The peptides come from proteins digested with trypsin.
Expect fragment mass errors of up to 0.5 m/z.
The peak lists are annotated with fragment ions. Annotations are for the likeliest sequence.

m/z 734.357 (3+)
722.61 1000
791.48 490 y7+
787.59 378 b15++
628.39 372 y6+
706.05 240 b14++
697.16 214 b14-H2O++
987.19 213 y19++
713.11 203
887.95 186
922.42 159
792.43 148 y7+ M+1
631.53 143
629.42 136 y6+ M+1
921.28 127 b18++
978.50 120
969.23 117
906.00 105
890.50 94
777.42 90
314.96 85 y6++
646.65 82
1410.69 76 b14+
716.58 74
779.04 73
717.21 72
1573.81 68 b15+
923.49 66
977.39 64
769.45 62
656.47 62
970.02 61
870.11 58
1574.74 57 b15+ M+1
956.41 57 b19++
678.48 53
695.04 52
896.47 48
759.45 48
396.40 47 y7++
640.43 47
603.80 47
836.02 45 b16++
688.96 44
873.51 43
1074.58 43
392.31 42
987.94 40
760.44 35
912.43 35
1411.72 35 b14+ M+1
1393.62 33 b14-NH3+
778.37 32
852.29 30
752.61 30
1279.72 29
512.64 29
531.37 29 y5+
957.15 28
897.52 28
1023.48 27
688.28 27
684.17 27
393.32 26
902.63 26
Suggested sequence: DLFANTVLSGGSTM(+15.99)YPGIADR, 60%